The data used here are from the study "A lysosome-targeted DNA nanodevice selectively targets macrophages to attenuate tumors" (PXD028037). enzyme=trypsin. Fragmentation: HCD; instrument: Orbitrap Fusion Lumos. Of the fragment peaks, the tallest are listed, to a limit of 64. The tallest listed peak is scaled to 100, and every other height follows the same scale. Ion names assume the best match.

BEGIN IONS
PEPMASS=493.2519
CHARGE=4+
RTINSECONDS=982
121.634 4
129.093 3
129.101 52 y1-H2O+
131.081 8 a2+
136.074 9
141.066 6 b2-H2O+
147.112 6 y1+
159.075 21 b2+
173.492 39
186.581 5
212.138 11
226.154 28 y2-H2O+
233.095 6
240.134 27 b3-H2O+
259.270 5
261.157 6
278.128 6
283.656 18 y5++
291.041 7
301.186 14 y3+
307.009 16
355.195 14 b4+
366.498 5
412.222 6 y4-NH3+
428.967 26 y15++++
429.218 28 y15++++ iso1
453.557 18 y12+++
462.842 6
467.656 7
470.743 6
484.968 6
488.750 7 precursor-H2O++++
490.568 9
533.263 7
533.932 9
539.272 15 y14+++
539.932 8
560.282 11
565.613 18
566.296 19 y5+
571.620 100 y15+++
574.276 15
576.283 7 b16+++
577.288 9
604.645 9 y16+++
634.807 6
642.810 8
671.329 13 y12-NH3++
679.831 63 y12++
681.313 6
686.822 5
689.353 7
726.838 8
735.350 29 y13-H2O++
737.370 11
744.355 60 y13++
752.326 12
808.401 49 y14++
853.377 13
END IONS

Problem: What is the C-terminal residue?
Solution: Lysine (K).

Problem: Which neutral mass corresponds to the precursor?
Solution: That works out to 1968.978 Da: (m/z − 1.00728) × 4.

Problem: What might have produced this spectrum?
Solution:
#1 GTVPKEPSREEGHHQGPK | 99%